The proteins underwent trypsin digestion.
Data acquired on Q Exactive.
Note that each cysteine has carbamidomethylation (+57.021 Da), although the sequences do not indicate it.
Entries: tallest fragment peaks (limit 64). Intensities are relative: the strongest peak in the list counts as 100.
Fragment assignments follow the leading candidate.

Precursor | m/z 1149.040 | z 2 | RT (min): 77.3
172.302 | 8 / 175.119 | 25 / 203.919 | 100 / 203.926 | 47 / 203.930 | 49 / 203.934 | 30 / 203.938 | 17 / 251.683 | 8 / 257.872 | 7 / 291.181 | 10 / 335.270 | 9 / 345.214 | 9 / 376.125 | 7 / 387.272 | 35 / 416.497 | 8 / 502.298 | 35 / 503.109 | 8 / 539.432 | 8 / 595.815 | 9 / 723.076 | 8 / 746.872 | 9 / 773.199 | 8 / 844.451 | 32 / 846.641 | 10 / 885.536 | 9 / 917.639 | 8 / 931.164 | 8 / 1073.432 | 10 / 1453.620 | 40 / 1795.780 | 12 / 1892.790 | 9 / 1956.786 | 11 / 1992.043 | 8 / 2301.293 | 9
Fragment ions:
ion	m/z
y1 +R	175.119
y3 +VL	387.272
y4 +D	502.298
y7 +QVD	844.451
y12^2	746.872
b13	1453.620
b16 +QVD	1795.780
b17-H2O	1892.790
Plausible peptides: {"EALTSMGDRFTEDQVDDVLR": "90%"}
Chemical formula: C95H153N27O37S | Bond coverage: 5 of 19 | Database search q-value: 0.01 | Residues the ladder does not order: E1-D8, R9-D13, Q14-D16, V18-L19